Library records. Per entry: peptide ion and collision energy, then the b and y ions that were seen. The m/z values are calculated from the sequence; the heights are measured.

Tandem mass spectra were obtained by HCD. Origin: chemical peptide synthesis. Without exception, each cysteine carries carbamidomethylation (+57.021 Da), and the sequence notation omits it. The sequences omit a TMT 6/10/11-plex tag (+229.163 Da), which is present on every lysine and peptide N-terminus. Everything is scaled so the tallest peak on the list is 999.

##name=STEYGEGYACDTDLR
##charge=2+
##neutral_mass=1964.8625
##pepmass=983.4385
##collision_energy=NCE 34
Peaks
288.20 (999) "y2"
504.28 (230) "y4"
547.29 (200) "b3"
175.12 (140) "y1"
896.42 (140) "b6"
317.20 (100) "b1"
710.36 (100) "b4"
1462.60 (100) "b11"
1678.67 (100) "b13"
953.44 (90) "b7"
1070.46 (90) "y9"
1116.50 (80) "b8"
1256.52 (80) "y11"
1187.54 (70) "b9"
767.38 (60) "b5"
1419.58 (60) "y12"
418.25 (50) "b2"
850.37 (40) "y7"
619.30 (30) "y5"
403.23 (20) "y3"
779.34 (20) "y6"
1013.44 (20) "y8"
1199.50 (20) "y10"
1347.57 (20) "b10"
1548.63 (20) "y13"
1649.67 (20) "y14"
1791.76 (10) "b14"
$$$$

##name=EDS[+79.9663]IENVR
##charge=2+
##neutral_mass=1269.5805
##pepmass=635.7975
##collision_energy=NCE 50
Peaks
175.12 (999) "y1"
474.24 (519) "b2"
359.21 (270) "b1"
388.23 (270) "y3"
274.19 (150) "y2"
517.27 (80) "y4"
630.36 (80) "y5"
399.18 (40) "y6++"
$$$$

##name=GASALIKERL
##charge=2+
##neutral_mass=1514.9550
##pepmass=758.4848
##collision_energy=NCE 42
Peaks
629.38 (999) "b5"
516.30 (759) "b4"
287.19 (559) "b1"
358.23 (539) "b2"
288.20 (500) "y2"
742.47 (480) "b6"
445.26 (470) "b3"
1228.77 (320) "b8"
614.89 (300) "b8++"
887.59 (240) "y5"
1158.74 (240) "y8"
615.39 (210) "y9++"
550.37 (190) "b7++"
692.94 (190) "b9++"
774.50 (170) "y4"
1000.67 (170) "y6"
1071.71 (170) "y7"
132.10 (80) "y1"
$$$$

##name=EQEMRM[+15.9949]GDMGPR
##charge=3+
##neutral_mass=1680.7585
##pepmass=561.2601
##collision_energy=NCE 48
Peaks
460.23 (999) "y4"
616.31 (470) "b3"
487.27 (370) "b2"
359.21 (320) "b1"
175.12 (300) "y1"
632.28 (160) "y6"
329.19 (120) "y3"
747.35 (120) "b4"
272.17 (80) "y2"
452.23 (70) "b5++"
575.26 (50) "y5"
611.77 (20) "b8++"
$$$$

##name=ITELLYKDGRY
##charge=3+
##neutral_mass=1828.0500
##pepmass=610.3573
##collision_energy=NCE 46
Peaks
573.34 (999) "b3"
395.20 (699) "y3"
686.43 (599) "b4"
343.25 (290) "b1"
799.51 (250) "b5"
444.30 (240) "b2"
867.49 (100) "y5"
1030.55 (80) "y6"
717.93 (70) "b8++"
1143.64 (70) "y7"
510.23 (60) "y4"
962.58 (60) "b6"
182.08 (40) "y1"
338.18 (40) "y2"
660.42 (40) "b7++"
1486.81 (40) "y10"
515.78 (20) "y6++"
$$$$

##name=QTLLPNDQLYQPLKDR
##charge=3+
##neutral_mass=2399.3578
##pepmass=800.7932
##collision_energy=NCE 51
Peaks
459.28 (999) "b2"
358.23 (769) "b1"
572.36 (659) "b3"
175.12 (320) "y1"
685.44 (280) "b4"
857.54 (50) "y5"
290.15 (40) "y2"
1011.57 (20) "b7"
647.40 (10) "y3"
$$$$

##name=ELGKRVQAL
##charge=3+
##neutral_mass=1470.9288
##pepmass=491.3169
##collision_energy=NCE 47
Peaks
359.21 (999) "b1"
443.79 (539) "b4++"
132.10 (400) "y1"
472.30 (320) "b2"
500.83 (300) "y7++"
529.32 (130) "b3"
571.38 (130) "b6++"
203.14 (110) "y2"
557.37 (100) "y8++"
586.37 (60) "y5"
$$$$

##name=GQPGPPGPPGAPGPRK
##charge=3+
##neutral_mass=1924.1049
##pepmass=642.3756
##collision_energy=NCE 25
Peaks
755.94 (999) "y14++"
415.25 (569) "b2"
678.90 (180) "y12++"
569.32 (150) "b4"
820.45 (110) "b7"
707.41 (80) "y13++"
553.34 (70) "y9++"
287.19 (50) "b1"
630.37 (50) "y11++"
392.26 (40) "y5++"
1142.62 (40) "b11"
376.28 (30) "y1"
1008.62 (30) "y8"
512.30 (20) "b3"
666.38 (20) "b5"
819.97 (20) "y15++"
1105.67 (20) "y9"
1259.74 (20) "y11"
427.77 (10) "y6++"
775.43 (10) "b15++"
$$$$

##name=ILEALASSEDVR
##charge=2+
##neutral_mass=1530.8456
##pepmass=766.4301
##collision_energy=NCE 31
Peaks
274.19 (999) "y2"
1258.67 (300) "b10"
343.25 (200) "b1"
1189.61 (140) "y11"
585.38 (130) "b3"
175.12 (110) "y1"
656.42 (110) "b4"
769.50 (110) "b5"
456.34 (100) "b2"
840.54 (100) "b6"
947.48 (70) "y9"
1076.52 (60) "y10"
763.36 (50) "y7"
389.21 (40) "y3"
876.44 (40) "y8"
927.57 (40) "b7"
692.32 (30) "y6"
1143.65 (20) "b9"
1357.74 (20) "b11"
605.29 (10) "y5"
$$$$

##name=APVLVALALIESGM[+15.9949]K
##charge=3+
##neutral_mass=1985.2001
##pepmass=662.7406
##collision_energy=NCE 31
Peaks
796.41 (999) "y5"
667.36 (777) "y4"
780.52 (777) "b6"
580.33 (638) "y3"
909.49 (472) "y6"
964.64 (388) "b8"
610.41 (277) "b4"
376.28 (250) "y1"
709.48 (222) "b5"
1077.72 (222) "b9"
1022.58 (194) "y7"
523.31 (166) "y2"
893.60 (166) "b7"
455.25 (83) "y6++"
1093.61 (83) "y8"
334.19 (55) "y4++"
497.33 (28) "b3"
511.79 (28) "y7++"
$$$$